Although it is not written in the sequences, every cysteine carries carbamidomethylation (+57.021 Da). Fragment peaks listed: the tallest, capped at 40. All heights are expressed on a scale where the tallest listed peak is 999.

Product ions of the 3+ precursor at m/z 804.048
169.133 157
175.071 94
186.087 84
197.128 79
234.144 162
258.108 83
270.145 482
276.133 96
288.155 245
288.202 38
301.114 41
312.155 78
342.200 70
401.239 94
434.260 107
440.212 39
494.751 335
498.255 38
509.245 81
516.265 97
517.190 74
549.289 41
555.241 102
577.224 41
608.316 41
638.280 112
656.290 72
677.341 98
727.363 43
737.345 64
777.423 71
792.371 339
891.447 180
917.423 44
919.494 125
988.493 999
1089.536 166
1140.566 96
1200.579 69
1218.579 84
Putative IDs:
- SSLLDTQGDFQETPVDQDTVSK (confidence 0.99)
Elemental formula: C101H160N26O42
Explained intensity: 86%
Backbone bonds with an ion: 14 of 21
Source protein: SANT and BTB domain regulator of class switch recombination (Sanbr, Q68FF0)
Position in protein: 90-111
Precursor neutral mass: 2409.122 Da
Residues whose order the peaks leave open: T6-D9, F10-Q11, T19-V20, S21-K22
Peak labels:
y2+	234.14
y4+	434.26
y5+	549.29
y6+	677.34
y7+	792.37
y8+	891.45
y9+	988.49
y9++	494.75
y10+	1089.54
y11+	1218.58
b2+	175.07
b3+	288.16
b4+	401.24
b5+	516.27
b9+	917.42
y11-H2O+	1200.58
b3-H2O+	270.15
b5-H2O+	498.26
b7-H2O+	727.36
internal-PV-CO	169.13
internal-QG	186.09
internal-PV	197.13
internal-QE	258.11
internal-FQ	276.13
internal-QGD	301.11
internal-PVD	312.16
internal-LLD	342.20
internal-PVDQ	440.21
internal-PVDQD	555.24
internal-PVDQDT	656.29

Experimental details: Sampled organism(s): Mus musculus. Recorded for this sample: strain: Pkd1 flox/flox; Pax8rtTA; TetOCre; material: primary kidney cell culture; extract: anti-Anks3 immunoprecipitate, 75 kDa gel band. Cleavage enzyme: trypsin. The data come from Q Exactive Plus.